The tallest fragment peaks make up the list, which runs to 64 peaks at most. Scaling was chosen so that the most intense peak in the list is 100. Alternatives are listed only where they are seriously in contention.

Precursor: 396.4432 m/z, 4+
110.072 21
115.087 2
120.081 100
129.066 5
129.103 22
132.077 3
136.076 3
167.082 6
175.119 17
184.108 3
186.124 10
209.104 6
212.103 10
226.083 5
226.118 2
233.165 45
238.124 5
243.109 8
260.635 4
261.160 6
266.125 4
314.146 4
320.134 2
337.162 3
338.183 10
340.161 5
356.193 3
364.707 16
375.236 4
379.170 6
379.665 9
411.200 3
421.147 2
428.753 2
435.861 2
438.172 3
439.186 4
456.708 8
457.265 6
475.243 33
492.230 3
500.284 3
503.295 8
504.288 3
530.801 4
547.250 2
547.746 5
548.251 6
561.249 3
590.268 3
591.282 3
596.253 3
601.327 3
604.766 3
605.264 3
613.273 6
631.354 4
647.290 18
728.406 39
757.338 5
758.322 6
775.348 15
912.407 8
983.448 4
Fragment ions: 110.072 imm(H), 120.081 imm(F), 136.076 imm(Y), 175.119 y1, 184.108 int. PN-CO, 209.104 int. AH, 212.103 int. PN, 233.165 a2, 238.124 y3(2+), 243.109 int. NQ, 261.160 b2, 266.125 int. HQ, 314.146 int. NQA, 337.162 int. QAH, 338.183 y2, 340.161 int. PNQ, 379.170 y6-H2O(2+), 379.665 y6-NH3(2+), 411.200 int. PNQA, 438.172 int. HQGD, 456.708 y7(2+), 475.243 y3, 492.230 y8(2+), 547.250 y9-H2O(2+), 547.746 y9-NH3(2+), 548.251 y9-NH3(2+) iso1, 590.268 y4, 604.766 y10-NH3(2+), 605.264 y10-NH3(2+) iso1, 613.273 y10(2+), 647.290 y5, 757.338 y6-H2O, 758.322 y6-NH3, 775.348 y6, 912.407 y7, 983.448 y8
ID: FLPNQAHQGDHYR (0.99)
Modified residues: none
Precursor mass error: +0.0 ppm
Share of listed intensity explained: 69%
Bond coverage: 10 of 12
Protein: Angiomotin (AMOT, Q4VCS5)
Residues: 356-368
Species: Homo sapiens
Measured neutral mass: 1581.744 Da
Order not shown by the fragments: F1-L2, N4-Q5

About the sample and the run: The sample under study is from Homo sapiens. Fragmentation by HCD.